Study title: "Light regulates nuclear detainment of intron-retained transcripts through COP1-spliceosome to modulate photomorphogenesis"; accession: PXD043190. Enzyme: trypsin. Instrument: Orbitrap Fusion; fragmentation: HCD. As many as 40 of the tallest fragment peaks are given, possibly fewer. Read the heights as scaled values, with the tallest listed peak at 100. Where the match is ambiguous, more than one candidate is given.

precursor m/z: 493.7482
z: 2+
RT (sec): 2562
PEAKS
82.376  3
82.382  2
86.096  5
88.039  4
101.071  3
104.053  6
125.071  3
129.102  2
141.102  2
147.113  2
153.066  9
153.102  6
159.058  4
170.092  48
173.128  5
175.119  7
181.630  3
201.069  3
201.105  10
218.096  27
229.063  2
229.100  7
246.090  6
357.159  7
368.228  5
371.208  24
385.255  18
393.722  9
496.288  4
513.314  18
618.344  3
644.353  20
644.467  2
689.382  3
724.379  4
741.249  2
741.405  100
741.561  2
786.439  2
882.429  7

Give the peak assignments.
y1: 175.119
y3: 385.255
y4: 513.314
y5: 644.353
y6: 741.405
y6^2+: 371.208
b2: 246.090
y3-NH3: 368.228
y4-NH3: 496.288
y6-NH3: 724.379
b2-NH3: 229.063
a2: 218.096
int(MP-CO): 201.105
int(MP): 229.100
int(PMQ): 357.159
imm L/I: 86.096
imm Q: 101.071
imm M: 104.053

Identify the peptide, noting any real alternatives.
NMPMQPLR
Estimated confidence: 99%

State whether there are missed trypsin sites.
There are none.